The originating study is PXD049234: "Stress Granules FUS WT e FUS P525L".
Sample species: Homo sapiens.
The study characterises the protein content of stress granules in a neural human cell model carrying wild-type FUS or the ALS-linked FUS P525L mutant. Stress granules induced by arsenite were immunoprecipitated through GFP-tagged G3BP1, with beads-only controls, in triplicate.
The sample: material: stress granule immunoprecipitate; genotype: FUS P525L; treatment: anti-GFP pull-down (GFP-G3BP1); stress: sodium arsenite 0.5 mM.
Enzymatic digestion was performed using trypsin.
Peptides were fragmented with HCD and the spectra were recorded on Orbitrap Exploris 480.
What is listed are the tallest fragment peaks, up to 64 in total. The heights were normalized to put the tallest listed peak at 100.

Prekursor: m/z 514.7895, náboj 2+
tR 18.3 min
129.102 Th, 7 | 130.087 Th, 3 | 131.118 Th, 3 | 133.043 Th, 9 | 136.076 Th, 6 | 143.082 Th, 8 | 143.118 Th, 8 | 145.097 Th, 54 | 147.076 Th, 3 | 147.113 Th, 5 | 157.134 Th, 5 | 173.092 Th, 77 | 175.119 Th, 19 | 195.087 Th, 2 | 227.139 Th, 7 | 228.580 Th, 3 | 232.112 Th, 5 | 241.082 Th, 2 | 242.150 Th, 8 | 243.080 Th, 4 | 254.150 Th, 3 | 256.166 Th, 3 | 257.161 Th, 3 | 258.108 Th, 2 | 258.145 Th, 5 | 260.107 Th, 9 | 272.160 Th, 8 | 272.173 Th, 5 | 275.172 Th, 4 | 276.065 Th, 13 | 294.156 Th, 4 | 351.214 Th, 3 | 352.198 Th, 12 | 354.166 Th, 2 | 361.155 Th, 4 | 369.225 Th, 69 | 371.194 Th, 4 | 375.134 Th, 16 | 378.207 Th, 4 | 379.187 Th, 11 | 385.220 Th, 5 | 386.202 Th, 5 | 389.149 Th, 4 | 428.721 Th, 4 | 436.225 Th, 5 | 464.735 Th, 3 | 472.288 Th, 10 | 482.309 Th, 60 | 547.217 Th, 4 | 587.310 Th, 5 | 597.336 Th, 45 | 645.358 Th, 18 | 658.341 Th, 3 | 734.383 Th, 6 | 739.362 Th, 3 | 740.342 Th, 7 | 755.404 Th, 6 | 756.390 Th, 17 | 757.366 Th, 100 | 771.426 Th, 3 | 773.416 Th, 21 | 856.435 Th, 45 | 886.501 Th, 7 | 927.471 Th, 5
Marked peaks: 129.102 (y1-H2O), 130.087 (y1-NH3), 143.082 (b2), 147.113 (y1), 256.166 (b3), 257.161 (y2-H2O), 258.145 (y2-NH3), 275.172 (y2), 378.207 (y6-H2O^2), 385.220 (y3-H2O), 386.202 (y3-NH3), 645.358 (y5), 755.404 (y6-H2O), 756.390 (y6-NH3), 773.416 (y6), 886.501 (y7)
Top candidate: AAIQELQQK
Certainty: strong, 90%
Also possible: n/a
Calculated monoisotopic mass: 1027.5662 Da
Matched intensity: 15%
Source protein: Centrosomal protein of 131 kDa (CEP131, Q9UPN4)
Organism: Homo sapiens
Order not fixed by the main ion series: E5-Q7
Further peaks fit a co-eluting peptide: TAVC(+57.02)DIPPR, 2+, precursor 514.76. Ions: 173.092 (b2), 175.119 (y1), 272.160 (b3), 272.173 (y2), 369.225 (y3), 482.309 (y4), 547.217 (b5), 597.336 (y5), 757.366 (y6), 856.435 (y7), 927.471 (y8)